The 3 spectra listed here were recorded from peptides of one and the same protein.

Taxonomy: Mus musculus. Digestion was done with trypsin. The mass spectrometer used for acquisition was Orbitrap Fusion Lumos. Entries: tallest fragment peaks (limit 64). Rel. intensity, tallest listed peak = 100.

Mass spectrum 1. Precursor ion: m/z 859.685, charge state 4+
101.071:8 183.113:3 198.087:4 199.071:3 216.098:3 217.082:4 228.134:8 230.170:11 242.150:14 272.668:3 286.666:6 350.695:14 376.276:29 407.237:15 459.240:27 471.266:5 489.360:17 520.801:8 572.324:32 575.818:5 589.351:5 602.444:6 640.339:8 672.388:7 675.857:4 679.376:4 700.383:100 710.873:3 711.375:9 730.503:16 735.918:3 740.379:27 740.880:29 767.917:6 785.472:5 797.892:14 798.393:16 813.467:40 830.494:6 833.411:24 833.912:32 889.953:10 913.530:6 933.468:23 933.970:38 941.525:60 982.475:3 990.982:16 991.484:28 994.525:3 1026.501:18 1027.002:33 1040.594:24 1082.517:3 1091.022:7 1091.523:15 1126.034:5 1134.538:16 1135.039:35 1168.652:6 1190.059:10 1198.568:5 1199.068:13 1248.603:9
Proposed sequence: (+229.16)-NDLQLQVQSEADSLADAEERC(+45.99)DQLIK(+229.16)
Match confidence: 0.99
Assigned peaks: 376.276 (y1), 489.360 (y2), 602.444 (y3), 730.503 (y4), 994.525 (y6), 575.818 (y7^2+), 640.339 (y8^2+), 740.379 (y10^2+), 797.892 (y11^2+), 833.411 (y12^2+), 889.953 (y13^2+), 933.468 (y14^2+), 990.982 (y15^2+), 1026.501 (y16^2+), 1091.022 (y17^2+), 1134.538 (y18^2+), 1198.568 (y19^2+), 459.240 (b2), 572.324 (b3), 700.383 (b4), 813.467 (b5), 941.525 (b6), 1040.594 (b7), 1168.652 (b8), 982.475 (y15-17^2+), 1082.517 (y17-17^2+), 1126.034 (y18-17^2+), 1190.059 (y19-17^2+), 672.388 (a4), 785.472 (a5), 913.530 (a6), 198.087 (int QS-18), 199.071 (int SE-18), 216.098 (int QS), 217.082 (int SE), 228.134 (int QV), 242.150 (int LQ), 101.071 (imm Q), 230.170 (intact tag), 740.880 (y10^2+ isotope), 798.393 (y11^2+ isotope), 833.912 (y12^2+ isotope), 933.970 (y14^2+ isotope), 991.484 (y15^2+ isotope), 1027.002 (y16^2+ isotope), 1091.523 (y17^2+ isotope), 1135.039 (y18^2+ isotope), 1199.068 (y19^2+ isotope)

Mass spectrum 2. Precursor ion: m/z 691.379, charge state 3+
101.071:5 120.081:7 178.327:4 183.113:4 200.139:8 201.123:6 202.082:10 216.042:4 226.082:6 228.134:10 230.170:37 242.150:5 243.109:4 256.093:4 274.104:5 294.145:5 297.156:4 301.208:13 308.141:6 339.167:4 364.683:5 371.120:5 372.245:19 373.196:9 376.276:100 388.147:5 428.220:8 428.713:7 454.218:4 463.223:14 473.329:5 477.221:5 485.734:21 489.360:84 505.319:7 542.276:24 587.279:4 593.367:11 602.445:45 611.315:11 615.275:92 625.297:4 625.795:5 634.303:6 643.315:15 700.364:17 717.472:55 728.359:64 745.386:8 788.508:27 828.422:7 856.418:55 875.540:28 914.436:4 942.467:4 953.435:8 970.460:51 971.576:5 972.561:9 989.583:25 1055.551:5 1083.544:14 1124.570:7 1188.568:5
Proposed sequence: (+229.16)-AAY(+79.97)LQNLNSADLLK(+229.16)
Match confidence: 0.99
Assigned peaks: 376.276 (y1), 489.360 (y2), 602.445 (y3), 717.472 (y4), 788.508 (y5), 875.540 (y6), 989.583 (y7), 301.208 (b1), 372.245 (b2), 615.275 (b3), 728.359 (b4), 856.418 (b5), 970.460 (b6), 1083.544 (b7), 971.576 (y7-18), 972.561 (y7-17), 953.435 (b6-17), 587.279 (a3), 700.364 (a4), 828.422 (a5), 942.467 (a6), 1055.551 (a7), 200.139 (int NL-28), 202.082 (int NS), 228.134 (int NL), 242.150 (int LQ), 243.109 (int QN), 256.093 (int SAD-18), 274.104 (int SAD), 388.147 (int NSAD), 101.071 (imm Q), 216.042 (imm Y(ph)), 230.170 (intact tag)

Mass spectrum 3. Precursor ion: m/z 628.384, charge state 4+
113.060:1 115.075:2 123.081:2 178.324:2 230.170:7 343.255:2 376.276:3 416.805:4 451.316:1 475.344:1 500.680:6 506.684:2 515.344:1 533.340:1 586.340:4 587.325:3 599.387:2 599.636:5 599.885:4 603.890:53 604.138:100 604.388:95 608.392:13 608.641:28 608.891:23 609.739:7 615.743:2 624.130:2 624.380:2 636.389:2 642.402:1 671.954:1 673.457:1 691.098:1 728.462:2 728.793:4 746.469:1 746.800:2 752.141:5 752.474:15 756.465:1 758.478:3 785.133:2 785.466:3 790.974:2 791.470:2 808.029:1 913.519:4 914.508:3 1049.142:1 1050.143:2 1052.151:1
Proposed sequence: (+229.16)-LQDLVDK(+229.16)LQS(+79.97)K(+229.16)VK(+229.16)
Match confidence: 0.99
Assigned peaks: 376.276 (y1), 475.344 (y2), 416.805 (y3^2+), 533.340 (y7^3+), 642.402 (y10^3+), 343.255 (b1), 586.340 (b3), 913.519 (b6), 756.465 (b9^2+), 451.316 (y4-98^2+), 515.344 (y5-98^2+), 808.029 (y8-98^2+), 790.974 (b10-98^2+), 603.890 (precursor-98^4+), 624.130 (precursor-17^4+), 230.170 (intact tag), 604.138 (precursor-98^4+ isotope), 604.388 (precursor-98^4+ 2nd isotope), 624.380 (precursor-17^4+ isotope), 791.470 (b10-98^2+ isotope)

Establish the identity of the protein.
Myosin-1 (Myh1, Q5SX40).